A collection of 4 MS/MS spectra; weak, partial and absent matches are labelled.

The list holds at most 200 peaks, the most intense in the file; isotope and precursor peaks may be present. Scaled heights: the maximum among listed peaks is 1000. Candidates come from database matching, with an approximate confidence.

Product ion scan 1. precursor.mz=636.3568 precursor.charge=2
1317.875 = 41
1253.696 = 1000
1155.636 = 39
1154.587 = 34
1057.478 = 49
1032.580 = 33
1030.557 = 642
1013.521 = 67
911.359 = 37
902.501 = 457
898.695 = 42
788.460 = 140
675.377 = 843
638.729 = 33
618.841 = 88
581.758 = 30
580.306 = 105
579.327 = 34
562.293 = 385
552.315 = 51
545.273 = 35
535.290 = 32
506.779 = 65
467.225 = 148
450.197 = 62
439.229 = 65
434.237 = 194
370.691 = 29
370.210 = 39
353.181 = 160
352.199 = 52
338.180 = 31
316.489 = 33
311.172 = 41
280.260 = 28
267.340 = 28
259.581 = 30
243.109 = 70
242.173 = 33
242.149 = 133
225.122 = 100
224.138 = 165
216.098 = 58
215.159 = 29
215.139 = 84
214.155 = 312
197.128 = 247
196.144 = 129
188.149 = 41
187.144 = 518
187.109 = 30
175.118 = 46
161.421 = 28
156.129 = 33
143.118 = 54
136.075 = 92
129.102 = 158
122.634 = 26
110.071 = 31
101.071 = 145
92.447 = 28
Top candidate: LQQLQVKS[Formyl]GSR
Probability correct: 15%
Close rivals: LQQLQVKSGS[Formyl]R (prob. 15%); LQQLQVK[Formyl]SGSR (prob. 10%)
Peak identities, taking the likeliest candidate:
101.071: imm(Q)
175.118: y1
214.155: a2
215.159: a2 M+1
224.138: b2-H2O
225.122: b2-NH3
242.149: b2
352.199: b3-H2O
353.181: b3-NH3
370.210: b3
506.779: y9-H2O 2+
562.293: y5
902.501: y8
1030.557: y9

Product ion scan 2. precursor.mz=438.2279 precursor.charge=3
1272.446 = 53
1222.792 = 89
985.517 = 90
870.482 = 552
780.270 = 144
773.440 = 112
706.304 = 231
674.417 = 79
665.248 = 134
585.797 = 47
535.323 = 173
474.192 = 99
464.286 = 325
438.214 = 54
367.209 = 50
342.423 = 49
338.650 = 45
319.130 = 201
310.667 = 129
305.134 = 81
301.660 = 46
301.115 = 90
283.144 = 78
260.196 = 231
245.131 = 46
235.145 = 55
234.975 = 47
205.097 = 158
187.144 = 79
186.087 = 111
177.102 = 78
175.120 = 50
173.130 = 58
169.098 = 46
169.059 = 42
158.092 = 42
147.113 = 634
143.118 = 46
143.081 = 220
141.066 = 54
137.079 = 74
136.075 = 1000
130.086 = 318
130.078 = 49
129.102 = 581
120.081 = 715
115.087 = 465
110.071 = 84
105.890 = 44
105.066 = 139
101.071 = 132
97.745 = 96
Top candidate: AAANDPFK[Carbamidomethyl]FFK
Probability correct: 70%
Close rivals: none
Peak identities:
115.087: a2
120.081: imm(F)
129.102: y1-H2O
130.086: y1-NH3
143.081: b2
147.113: y1
301.115: internal AND
585.797: y9 2+
773.440: y5
870.482: y6
985.517: y7

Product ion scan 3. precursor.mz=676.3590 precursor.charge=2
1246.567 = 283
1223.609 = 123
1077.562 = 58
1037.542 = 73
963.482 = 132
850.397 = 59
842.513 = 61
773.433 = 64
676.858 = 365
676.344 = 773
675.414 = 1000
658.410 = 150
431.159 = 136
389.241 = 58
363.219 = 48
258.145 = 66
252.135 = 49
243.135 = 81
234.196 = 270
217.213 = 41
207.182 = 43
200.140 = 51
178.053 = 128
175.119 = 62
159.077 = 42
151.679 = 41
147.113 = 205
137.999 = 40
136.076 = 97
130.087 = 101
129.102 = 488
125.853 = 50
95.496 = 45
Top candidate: KGETYN[Deamidated]GVLLEK
Probability correct: 98%
Close rivals: none
Chemical formula: C60H98N14O21
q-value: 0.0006
Peak identities:
129.102: y1-H2O
130.087: y1-NH3
136.076: imm(Y)
147.113: y1
258.145: y2-H2O
389.241: y3
658.410: y6
773.433: y7
850.397: b8
963.482: b9
1037.542: y9
1223.609: y11

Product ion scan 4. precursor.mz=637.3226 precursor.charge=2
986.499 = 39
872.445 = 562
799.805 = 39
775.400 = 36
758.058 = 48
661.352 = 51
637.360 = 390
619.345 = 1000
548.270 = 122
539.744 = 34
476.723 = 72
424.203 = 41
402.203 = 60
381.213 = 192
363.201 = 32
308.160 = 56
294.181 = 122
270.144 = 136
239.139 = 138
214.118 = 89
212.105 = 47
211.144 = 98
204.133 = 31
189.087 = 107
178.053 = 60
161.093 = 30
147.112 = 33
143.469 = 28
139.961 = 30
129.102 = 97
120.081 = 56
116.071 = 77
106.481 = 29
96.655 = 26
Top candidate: STVNPNLTNE[Carbamidomethyl]K
Probability correct: 70%
Close rivals: none
Peak identities:
129.102: y1-H2O
147.112: y1
161.093: a2
189.087: b2
270.144: b3-H2O
402.203: b4
548.270: y4
661.352: y5
775.400: y6
872.445: y7
986.499: y8

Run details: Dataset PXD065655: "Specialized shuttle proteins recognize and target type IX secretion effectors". The sample was taken from Flavobacterium johnsoniae. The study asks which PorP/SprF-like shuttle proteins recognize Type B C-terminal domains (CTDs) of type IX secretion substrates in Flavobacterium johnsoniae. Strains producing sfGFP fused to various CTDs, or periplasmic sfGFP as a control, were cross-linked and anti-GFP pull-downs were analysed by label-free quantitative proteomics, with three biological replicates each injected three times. Proteins were subjected to digestion with trypsin. The instrument used was Q Exactive Plus. Fragment m/z values are singly charged equivalents where a charge could be assigned, and as recorded otherwise.